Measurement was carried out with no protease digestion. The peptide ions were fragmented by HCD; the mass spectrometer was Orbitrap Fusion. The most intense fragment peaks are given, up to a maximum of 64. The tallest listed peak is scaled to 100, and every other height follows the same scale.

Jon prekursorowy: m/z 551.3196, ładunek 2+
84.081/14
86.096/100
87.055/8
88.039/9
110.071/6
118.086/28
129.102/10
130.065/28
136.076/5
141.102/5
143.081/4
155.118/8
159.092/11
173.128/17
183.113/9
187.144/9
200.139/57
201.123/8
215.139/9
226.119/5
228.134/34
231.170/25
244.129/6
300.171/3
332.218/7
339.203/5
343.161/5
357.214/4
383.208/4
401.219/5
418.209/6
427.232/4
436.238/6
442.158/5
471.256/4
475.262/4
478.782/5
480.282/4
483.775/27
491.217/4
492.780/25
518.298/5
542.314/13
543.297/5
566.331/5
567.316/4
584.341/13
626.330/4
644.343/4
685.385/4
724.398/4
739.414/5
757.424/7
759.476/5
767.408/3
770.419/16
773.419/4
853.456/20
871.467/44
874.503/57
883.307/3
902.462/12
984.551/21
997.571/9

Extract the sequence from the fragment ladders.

Converting the precursor at m/z 551.3196 (2+) to neutral mass gives 1100.625 Da.

y ions in order from the C-terminus, measured from water plus a proton (19.018):
y1 118.086: +99.068 = V
y2 231.170: +113.084 = L/I
y3 332.218: +101.048 = T
y4 518.298: +186.080 = W
y6 759.476: +241.178 = a gap that fits K + L/I (order open)
y7 874.503: +115.027 = D
Subtract the last y ion from the whole peptide (MH+): 227.13 = a gap that fits A + R, or L/I + N, or Q + V (order open)

b ladder, starting at 1.007 for a proton, read from the N-terminus:
b2 228.134: +227.127 = a gap that fits A + R, or L/I + N, or Q + V (order open)
b3 343.161: +115.027 = D
b4 471.256: +128.095 = K
b5 584.341: +113.085 = L/I
b6 770.419: +186.078 = W
b7 871.467: +101.048 = T
b8 984.551: +113.084 = L/I
Delta mass, final b ion to full peptide (MH+ minus water): 99.07 = V

What the steps support is [227.127 Da]DKLWTLV; they leave the rest open. Read L as L or I.

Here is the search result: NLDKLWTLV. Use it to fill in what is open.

227.127: NL, 227.127 by calculation
The whole peptide comes to 1100.623 Da, against 1100.625 measured.

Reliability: almost certain, 99%
Fragment assignments: 86.10 imm. L/I | 874.50 y7 | 200.14 a2 | 871.47 b7 | 228.13 b2 | 118.09 y1 | 483.78 b8-H2O++ | 231.17 y2 | 492.78 b8++ | 984.55 b8 | 853.46 b7-H2O | 770.42 b6 | 84.08 imm. K-NH3 | 584.34 b5 | 542.31 precursor-H2O++ | 159.09 imm. W | 187.14 int TL-CO | 88.04 imm. D | 215.14 int TL | 87.06 a1 | 332.22 y3 | 244.13 int DK | 436.24 b7++ | 518.30 y4 | 566.33 b5-H2O | 759.48 y6 | 343.16 b3 | 401.22 int LWT | 427.23 b7-H2O++ | 383.21 int LWT-H2O | 357.21 int LDK | 567.32 b5-NH3 | 471.26 b4 | 300.17 int LW